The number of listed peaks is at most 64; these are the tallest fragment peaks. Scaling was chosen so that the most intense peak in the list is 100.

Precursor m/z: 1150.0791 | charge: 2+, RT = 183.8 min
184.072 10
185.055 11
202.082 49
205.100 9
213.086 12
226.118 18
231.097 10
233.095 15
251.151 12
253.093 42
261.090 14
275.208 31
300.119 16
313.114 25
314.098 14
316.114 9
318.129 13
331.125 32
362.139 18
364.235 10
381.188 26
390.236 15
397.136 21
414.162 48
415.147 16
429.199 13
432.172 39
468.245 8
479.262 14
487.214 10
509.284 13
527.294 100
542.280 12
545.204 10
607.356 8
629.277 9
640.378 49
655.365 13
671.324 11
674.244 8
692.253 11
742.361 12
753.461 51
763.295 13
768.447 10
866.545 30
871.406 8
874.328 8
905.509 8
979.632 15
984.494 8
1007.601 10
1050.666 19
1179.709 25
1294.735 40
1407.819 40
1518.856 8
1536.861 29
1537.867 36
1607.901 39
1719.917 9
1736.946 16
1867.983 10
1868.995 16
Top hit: NSETMEAELDEALILIHDKK
Probability correct: 99%
Lower-ranked matches: none close
PTMs: none; Theoretical neutral mass: 2298.1413 Da; Matched intensity: 87%; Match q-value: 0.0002; Protein match: Chaperonin GroEL (groEL, Q8KF02); Neutral mass: 2298.144 Da; Stretches of unproven order: N1-S2
Labelled peaks:
184.072 10 b_2-18
185.055 11 b_2-17
202.082 49 b_2
205.100 9 internal-TM-28
213.086 12 internal-ET-18
226.118 18 ?
231.097 10 internal-ET
233.095 15 internal-TM
251.151 12 internal-IH
253.093 42 internal-HD
261.090 14 internal-ME
275.208 31 y_2
300.119 16 internal-SET-18
313.114 25 b_3-18
314.098 14 b_3-17
316.114 9 internal-DEA
318.129 13 internal-SET
331.125 32 b_3
362.139 18 internal-ETM
364.235 10 internal-LIH
381.188 26 internal-HDK
390.236 15 y_3
397.136 21 ?
414.162 48 b_4-18
415.147 16 b_4-17
429.199 13 internal-AELD
432.172 39 b_4
468.245 8 ?
479.262 14 internal-LIHD
487.214 10 ?
509.284 13 y_4-18
527.294 100 y_4
542.280 12 ?
545.204 10 b_5-18
607.356 8 ?
629.277 9 ?
640.378 49 y_5
655.365 13 ?
671.324 11 ?
674.244 8 b_6-18
692.253 11 b_6
742.361 12 ?
753.461 51 y_6
763.295 13 b_7
768.447 10 ?
866.545 30 y_7
871.406 8 ?
874.328 8 b_8-18
905.509 8 ?
979.632 15 y_8
984.494 8 ?
1007.601 10 ?
1050.666 19 y_9
1179.709 25 y_10
1294.735 40 y_11
1407.819 40 y_12
1518.856 8 y_13-18
1536.861 29 y_13
1537.867 36 y_13 iso1
1607.901 39 y_14
1719.917 9 y_15-17
1736.946 16 y_15
1867.983 10 y_16
1868.995 16 y_16 iso1

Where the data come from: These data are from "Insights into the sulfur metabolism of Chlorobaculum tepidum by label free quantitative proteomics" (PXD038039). Sample: Chlorobaculum tepidum TLS. Experimental condition: material: whole cell lysate; time: 40 hours post incubation. The peptides come from proteins digested with trypsin. Method used for fragmentation: HCD.